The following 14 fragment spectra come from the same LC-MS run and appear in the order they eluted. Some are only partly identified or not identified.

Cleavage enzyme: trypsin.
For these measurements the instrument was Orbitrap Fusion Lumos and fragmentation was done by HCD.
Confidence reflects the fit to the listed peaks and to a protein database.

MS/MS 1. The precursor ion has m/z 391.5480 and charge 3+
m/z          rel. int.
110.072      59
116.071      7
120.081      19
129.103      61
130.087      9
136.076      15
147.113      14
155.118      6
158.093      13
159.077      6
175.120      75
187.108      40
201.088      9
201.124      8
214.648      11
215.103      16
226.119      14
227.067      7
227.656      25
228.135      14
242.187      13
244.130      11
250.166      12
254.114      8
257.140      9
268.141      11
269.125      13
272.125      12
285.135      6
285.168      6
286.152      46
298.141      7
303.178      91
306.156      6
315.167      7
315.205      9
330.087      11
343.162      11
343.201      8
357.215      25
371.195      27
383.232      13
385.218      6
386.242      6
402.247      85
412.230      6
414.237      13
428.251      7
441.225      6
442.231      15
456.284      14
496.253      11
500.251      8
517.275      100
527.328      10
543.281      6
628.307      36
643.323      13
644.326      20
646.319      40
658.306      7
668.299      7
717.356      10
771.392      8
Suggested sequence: none found

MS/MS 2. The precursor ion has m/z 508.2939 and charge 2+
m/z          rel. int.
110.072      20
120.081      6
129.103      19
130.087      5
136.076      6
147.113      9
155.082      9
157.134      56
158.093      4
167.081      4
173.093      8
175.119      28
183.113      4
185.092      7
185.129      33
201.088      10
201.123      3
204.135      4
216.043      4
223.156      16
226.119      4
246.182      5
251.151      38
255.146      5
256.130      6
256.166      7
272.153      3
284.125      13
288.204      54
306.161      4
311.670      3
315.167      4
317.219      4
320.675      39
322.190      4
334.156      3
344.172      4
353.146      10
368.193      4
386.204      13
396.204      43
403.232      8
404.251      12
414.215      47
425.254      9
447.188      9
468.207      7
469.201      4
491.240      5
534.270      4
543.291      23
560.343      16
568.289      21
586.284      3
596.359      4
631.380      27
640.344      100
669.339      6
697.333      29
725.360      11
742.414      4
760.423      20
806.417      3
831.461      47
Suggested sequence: not identified

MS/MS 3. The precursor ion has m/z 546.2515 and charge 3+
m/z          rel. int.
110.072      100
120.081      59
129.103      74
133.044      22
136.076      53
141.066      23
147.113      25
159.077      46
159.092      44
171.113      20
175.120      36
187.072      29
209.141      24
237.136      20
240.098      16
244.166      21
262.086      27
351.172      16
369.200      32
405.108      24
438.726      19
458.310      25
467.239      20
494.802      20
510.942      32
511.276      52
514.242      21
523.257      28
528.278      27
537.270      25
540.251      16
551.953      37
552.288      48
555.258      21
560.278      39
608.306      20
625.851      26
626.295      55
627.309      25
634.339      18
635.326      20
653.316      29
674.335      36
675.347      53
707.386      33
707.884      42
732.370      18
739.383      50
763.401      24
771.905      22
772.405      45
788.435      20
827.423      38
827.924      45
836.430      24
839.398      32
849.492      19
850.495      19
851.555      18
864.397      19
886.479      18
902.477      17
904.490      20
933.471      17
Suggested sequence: unassigned

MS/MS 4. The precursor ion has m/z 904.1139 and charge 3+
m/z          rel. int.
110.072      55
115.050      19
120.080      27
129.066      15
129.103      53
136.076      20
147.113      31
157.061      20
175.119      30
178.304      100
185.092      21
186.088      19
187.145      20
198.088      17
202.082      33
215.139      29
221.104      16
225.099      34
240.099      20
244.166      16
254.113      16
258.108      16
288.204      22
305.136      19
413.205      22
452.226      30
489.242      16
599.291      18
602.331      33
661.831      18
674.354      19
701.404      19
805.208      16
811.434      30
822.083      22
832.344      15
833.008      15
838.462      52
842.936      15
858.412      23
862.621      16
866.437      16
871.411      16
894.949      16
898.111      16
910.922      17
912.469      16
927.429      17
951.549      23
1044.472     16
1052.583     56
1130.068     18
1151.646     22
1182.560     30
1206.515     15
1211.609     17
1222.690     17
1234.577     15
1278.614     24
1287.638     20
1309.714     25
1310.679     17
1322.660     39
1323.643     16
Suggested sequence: HSQVFSTAE(+57.02)DNQSAVTIHVLQGER [0.60]; else HSQVFSTAED(+57.02)NQSAVTIHVLQGER [0.10]
The doubt is over which residue is modified.
Peak annotations under the best match:
m/z 110.072: Imm-H
m/z 120.080: Imm-F
m/z 175.119: y1
m/z 225.099: b2
m/z 452.226: b4
m/z 489.242: y4
m/z 599.291: b5
m/z 602.331: y5
m/z 701.404: y6
m/z 838.462: y7
m/z 858.412: b8
m/z 898.111: parent-H2O+++
m/z 951.549: y8
m/z 1044.472: b9
m/z 1052.583: y9
m/z 1130.068: y20++
m/z 1151.646: y10
m/z 1222.690: y11
m/z 1278.614: y23-NH3++
m/z 1309.714: y12

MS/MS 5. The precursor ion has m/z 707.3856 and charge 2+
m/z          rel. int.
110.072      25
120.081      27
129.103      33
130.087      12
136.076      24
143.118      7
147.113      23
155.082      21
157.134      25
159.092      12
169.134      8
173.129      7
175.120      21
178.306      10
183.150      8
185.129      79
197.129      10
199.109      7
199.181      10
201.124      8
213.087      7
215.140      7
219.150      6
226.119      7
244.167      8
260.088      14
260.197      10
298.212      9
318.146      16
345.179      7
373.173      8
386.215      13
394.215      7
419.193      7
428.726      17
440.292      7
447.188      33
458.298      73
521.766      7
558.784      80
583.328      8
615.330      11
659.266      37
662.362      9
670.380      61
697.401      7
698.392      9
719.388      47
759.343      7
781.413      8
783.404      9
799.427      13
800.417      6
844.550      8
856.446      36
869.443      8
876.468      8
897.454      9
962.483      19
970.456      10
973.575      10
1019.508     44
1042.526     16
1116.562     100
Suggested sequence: not identified

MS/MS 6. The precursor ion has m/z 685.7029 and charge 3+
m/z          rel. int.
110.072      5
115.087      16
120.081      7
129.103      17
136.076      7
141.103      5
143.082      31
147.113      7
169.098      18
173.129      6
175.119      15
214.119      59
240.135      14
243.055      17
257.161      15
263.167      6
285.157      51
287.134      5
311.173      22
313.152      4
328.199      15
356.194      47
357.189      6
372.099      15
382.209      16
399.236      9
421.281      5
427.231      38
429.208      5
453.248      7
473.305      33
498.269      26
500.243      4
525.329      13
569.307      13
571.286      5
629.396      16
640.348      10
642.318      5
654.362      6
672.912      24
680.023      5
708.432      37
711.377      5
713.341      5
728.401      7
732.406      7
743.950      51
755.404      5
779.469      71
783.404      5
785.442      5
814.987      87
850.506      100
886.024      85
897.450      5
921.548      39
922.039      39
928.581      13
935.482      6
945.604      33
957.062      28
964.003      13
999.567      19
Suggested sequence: KGD(+57.02)EIAAVVLQVDAERER [0.25]; else KGDE(+57.02)IAAVVLQVDAERER [0.10]
The doubt is over which residue is modified.
Peak annotations under the best match:
m/z 169.098: b2-NH3
m/z 175.119: y1
m/z 287.134: y2-NH3
m/z 429.208: y7-NH3++
m/z 571.286: y4-H2O
m/z 680.023: parent-NH3+++
m/z 728.401: y13++
m/z 935.482: y16++
m/z 964.003: y17++

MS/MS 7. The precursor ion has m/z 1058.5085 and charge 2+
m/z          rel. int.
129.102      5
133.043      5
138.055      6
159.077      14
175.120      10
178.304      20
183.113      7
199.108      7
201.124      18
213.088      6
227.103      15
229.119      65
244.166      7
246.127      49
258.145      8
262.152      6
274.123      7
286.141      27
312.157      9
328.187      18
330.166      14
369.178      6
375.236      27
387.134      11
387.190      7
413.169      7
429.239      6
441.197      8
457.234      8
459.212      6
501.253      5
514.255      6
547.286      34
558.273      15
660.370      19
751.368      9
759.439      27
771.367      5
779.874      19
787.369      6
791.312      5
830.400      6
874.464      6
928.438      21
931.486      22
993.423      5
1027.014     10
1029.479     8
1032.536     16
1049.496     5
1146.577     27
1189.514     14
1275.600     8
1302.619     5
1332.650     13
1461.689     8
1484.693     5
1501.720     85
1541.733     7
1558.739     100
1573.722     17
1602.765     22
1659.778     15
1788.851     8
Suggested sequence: VEVETPEE(+57.02)NTGDVIGDLSR [0.75]
Peak annotations:
m/z 159.077: int(TG)
m/z 175.120: y1
m/z 199.108: int(TP)
m/z 201.124: a2
m/z 227.103: int(PE)
m/z 229.119: b2
m/z 262.152: y2
m/z 286.141: int(IGD)
m/z 312.157: int(VET-H2O)
m/z 328.187: b3
m/z 330.166: int(VET)
m/z 375.236: y3
m/z 413.169: int(PEE(+57.02))
m/z 429.239: a4
m/z 457.234: b4
m/z 459.212: int(EVET)
m/z 547.286: y5
m/z 558.273: b5
m/z 660.370: y6
m/z 759.439: y7
m/z 771.367: y14-NH3++
m/z 779.874: y14++
m/z 830.400: y15++
m/z 874.464: y8
m/z 931.486: y9
m/z 1032.536: y10
m/z 1049.496: parent-H2O++
m/z 1146.577: y11
m/z 1332.650: y12
m/z 1461.689: y13
m/z 1558.739: y14
m/z 1659.778: y15

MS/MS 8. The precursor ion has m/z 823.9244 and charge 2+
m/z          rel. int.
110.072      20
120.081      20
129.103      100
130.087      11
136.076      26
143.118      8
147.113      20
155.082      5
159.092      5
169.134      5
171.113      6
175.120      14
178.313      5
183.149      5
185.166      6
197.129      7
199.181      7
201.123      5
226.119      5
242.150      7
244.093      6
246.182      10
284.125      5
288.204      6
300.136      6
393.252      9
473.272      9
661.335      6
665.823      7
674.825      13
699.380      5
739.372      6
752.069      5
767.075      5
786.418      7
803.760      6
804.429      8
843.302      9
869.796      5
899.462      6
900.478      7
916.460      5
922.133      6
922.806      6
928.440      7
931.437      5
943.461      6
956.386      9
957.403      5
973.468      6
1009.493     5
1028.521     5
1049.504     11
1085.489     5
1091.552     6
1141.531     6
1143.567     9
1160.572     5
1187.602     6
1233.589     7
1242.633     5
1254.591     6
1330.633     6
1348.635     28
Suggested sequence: GLAYVDELSPE(+57.02)QIR [0.70]
Peak annotations:
m/z 136.076: Imm-Y
m/z 143.118: a2
m/z 171.113: b2
m/z 175.120: y1
m/z 242.150: b3
m/z 288.204: y2
m/z 699.380: y5
m/z 786.418: y6
m/z 1143.567: y9
m/z 1242.633: y10

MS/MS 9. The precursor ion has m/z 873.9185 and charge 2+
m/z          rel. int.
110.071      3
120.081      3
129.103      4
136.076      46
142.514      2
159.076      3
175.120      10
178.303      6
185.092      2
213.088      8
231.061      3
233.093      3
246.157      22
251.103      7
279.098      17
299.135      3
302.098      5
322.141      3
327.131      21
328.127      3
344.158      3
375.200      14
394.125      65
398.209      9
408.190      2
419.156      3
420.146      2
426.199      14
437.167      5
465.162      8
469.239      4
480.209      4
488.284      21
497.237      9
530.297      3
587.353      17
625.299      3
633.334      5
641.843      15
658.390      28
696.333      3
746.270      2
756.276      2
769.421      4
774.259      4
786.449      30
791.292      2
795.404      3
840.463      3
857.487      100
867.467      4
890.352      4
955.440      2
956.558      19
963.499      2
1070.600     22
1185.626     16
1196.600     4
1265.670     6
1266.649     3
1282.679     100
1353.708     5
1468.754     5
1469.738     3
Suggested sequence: YDDAPN(+0.98)NVAQAVIEAR [0.95]
PTMs: deamidation on N6 | Chemical formula: C74H115N21O28 | Explained intensity: 87% | Bonds covered: 14 of 15 | Order taken from the database: Y1-D2
Peak annotations:
m/z 136.076: Imm-Y
m/z 175.120: y1
m/z 185.092: int(PN(+0.98)-CO)
m/z 213.088: int(PN(+0.98))
m/z 231.061: int(DD)
m/z 246.157: y2
m/z 251.103: a2
m/z 279.098: b2
m/z 302.098: int(DDA)
m/z 327.131: int(PN(+0.98)N)
m/z 375.200: y3
m/z 394.125: b3
m/z 426.199: int(PN(+0.98)NV)
m/z 437.167: a4
m/z 465.162: b4
m/z 488.284: y4
m/z 497.237: int(PN(+0.98)NVA)
m/z 587.353: y5
m/z 625.299: int(PN(+0.98)NVAQ)
m/z 633.334: y12-NH3++
m/z 641.843: y12++
m/z 658.390: y6
m/z 769.421: y7-NH3
m/z 774.259: b7-NH3
m/z 786.449: y7
m/z 791.292: b7
m/z 840.463: y8-NH3
m/z 857.487: y8
m/z 890.352: b8
m/z 956.558: y9
m/z 1070.600: y10
m/z 1185.626: y11
m/z 1282.679: y12
m/z 1353.708: y13
m/z 1468.754: y14

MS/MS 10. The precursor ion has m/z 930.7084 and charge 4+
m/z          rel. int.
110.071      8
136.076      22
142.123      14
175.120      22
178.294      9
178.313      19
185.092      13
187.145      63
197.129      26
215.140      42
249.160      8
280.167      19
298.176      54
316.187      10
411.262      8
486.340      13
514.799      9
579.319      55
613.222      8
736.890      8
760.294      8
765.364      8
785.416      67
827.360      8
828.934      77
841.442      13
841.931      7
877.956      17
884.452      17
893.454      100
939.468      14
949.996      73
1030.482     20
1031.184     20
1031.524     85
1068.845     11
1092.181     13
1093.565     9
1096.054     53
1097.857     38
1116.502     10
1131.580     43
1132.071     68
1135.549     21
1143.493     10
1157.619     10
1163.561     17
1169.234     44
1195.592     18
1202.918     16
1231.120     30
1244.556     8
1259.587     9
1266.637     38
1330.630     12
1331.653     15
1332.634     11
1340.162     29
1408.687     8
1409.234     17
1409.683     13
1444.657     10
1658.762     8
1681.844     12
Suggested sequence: ITTLSDSGEHFAAQAEYLESP(+15.99)AIDEREQEVLVR [0.60]
Peak annotations:
m/z 110.071: Imm-H
m/z 136.076: Imm-Y
m/z 175.120: y1
m/z 185.092: int(P(+15.99)A)
m/z 187.145: a2
m/z 197.129: b2-H2O
m/z 215.140: b2
m/z 298.176: b3-H2O
m/z 316.187: b3
m/z 411.262: b4-H2O
m/z 486.340: y4
m/z 514.799: y8++
m/z 579.319: y9++
m/z 765.364: b15++
m/z 785.416: y13++
m/z 828.934: y14++
m/z 884.452: y15-H2O++
m/z 893.454: y15++
m/z 939.468: y24+++
m/z 949.996: y16++
m/z 1031.524: y17++
m/z 1068.845: y28+++
m/z 1096.054: y18++
m/z 1097.857: y29+++
m/z 1131.580: y19++
m/z 1135.549: y30+++
m/z 1157.619: y9
m/z 1169.234: y31+++
m/z 1195.592: y20++
m/z 1202.918: y32+++
m/z 1231.120: y21++
m/z 1259.587: b12
m/z 1266.637: y22++
m/z 1330.630: b13
m/z 1331.653: y23-NH3++
m/z 1340.162: y23++
m/z 1408.687: y24++
m/z 1658.762: b16

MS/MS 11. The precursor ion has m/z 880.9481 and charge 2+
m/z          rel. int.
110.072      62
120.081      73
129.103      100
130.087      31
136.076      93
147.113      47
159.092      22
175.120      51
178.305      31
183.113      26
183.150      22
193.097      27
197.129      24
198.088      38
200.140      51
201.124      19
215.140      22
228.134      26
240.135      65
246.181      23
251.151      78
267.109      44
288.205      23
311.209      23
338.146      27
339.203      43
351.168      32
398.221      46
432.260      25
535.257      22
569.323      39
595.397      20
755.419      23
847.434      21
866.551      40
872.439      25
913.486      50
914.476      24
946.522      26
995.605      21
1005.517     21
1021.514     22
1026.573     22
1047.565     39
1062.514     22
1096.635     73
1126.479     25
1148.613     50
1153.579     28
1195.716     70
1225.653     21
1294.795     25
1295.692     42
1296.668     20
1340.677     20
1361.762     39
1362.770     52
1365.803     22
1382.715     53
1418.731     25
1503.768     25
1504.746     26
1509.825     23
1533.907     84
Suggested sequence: KQYDQAISAFQSFVK with an M+1 precursor [0.80]
Peak annotations:
m/z 120.081: Imm-F
m/z 129.103: y1-H2O
m/z 130.087: y1-NH3
m/z 136.076: Imm-Y
m/z 147.113: y1
m/z 240.135: b2-NH3
m/z 246.181: y2
m/z 535.257: b4
m/z 755.419: y6
m/z 847.434: b7
m/z 913.486: y8
m/z 1005.517: b9
m/z 1026.573: y9
m/z 1225.653: y11
m/z 1340.677: y12
m/z 1503.768: y13

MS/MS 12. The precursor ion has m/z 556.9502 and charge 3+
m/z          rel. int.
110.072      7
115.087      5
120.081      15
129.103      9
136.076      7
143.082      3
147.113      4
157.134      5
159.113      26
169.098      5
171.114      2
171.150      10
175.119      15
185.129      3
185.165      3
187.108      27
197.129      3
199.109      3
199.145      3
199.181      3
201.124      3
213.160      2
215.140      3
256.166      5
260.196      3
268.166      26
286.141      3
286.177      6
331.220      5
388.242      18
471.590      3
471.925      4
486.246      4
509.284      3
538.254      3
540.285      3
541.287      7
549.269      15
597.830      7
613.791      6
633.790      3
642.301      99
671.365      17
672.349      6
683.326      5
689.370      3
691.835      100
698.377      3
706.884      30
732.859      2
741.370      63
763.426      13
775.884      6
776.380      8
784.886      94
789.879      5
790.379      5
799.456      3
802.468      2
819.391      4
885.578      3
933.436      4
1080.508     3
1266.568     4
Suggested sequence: VSVVGEFNFWDGRR with an M+1 precursor [0.99]
PTMs: none | Chemical formula: C76H110N22O21 | Explained intensity: 76% | Bonds covered: 9 of 13 | Order taken from the database: F7-D11
Peak annotations:
m/z 120.081: Imm-F
m/z 159.113: a2
m/z 169.098: b2-H2O
m/z 171.150: int(VV-CO)
m/z 175.119: y1
m/z 187.108: b2
m/z 199.145: int(VV)
m/z 256.166: int(VVG)
m/z 268.166: b3-H2O
m/z 286.141: int(VGE)
m/z 286.177: b3
m/z 331.220: y2
m/z 388.242: y3
m/z 486.246: y4-NH3
m/z 549.269: y8++
m/z 613.791: y9++
m/z 633.790: y10-NH3++
m/z 642.301: y10++
m/z 683.326: y11-NH3++
m/z 691.835: y11++
m/z 732.859: y12-NH3++
m/z 741.370: y12++
m/z 775.884: y13-H2O++
m/z 776.380: y13-NH3++
m/z 784.886: y13++
m/z 819.391: y6-NH3
m/z 933.436: y7-NH3
m/z 1080.508: y8-NH3
m/z 1266.568: y10-NH3

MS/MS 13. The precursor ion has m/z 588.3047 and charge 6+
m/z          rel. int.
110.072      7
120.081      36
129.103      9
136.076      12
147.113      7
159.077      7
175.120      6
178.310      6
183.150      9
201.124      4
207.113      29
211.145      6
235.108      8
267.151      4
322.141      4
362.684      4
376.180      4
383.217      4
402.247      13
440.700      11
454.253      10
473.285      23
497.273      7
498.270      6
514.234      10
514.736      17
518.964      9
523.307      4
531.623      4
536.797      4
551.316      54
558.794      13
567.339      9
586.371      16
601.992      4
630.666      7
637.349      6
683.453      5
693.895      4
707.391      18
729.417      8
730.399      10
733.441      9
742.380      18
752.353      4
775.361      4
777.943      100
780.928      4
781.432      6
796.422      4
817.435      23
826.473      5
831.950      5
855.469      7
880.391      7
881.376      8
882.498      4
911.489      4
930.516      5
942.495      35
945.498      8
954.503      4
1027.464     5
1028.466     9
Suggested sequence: NHSHLWKPLLHEVATGSLDDGVDALSYLAHAR with an M+2 precursor [0.90]
PTMs: none | Chemical formula: C157H240N46O47 | Explained intensity: 18% | Bonds covered: 13 of 31 | Order taken from the database: N1-W6, K7-E12, T15-S17, L18-V22, D23-A24, H30-A31
Peak annotations:
m/z 110.072: Imm-H
m/z 136.076: Imm-Y
m/z 175.120: y1
m/z 383.217: y3
m/z 454.253: y4
m/z 498.270: b12+++
m/z 558.794: y10++
m/z 567.339: y5
m/z 730.399: y6
m/z 775.361: b6
m/z 796.422: b13++
m/z 817.435: y7
m/z 831.950: b14++
m/z 930.516: y8
m/z 945.498: b17-H2O++
m/z 954.503: b17++

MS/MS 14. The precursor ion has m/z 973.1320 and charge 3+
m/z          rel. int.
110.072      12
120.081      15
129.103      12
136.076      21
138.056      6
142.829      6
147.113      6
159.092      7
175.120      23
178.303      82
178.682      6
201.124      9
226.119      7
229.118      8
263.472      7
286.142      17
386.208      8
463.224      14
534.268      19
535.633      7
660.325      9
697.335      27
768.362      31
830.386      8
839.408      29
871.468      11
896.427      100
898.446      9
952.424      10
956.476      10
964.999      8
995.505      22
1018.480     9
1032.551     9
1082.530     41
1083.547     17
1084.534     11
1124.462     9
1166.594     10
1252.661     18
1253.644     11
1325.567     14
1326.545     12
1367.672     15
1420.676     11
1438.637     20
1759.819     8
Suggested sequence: ANGDGWGLSSSYEIIDGLSVGAAYASSNR [0.90]
PTMs: none | Chemical formula: C125H189N35O46 | Explained intensity: 51% | Bonds covered: 11 of 28 | Order taken from the database: A1-I15, G17-L18, S26-N28
Peak annotations:
m/z 136.076: Imm-Y
m/z 159.092: Imm-W
m/z 175.120: y1
m/z 201.124: int(LS)
m/z 229.118: int(ID)
m/z 286.142: int(IDG)
m/z 463.224: y4
m/z 534.268: y5
m/z 697.335: y6
m/z 768.362: y7
m/z 839.408: y8
m/z 896.427: y9
m/z 995.505: y10
m/z 1082.530: y11
m/z 1252.661: y13
m/z 1367.672: y14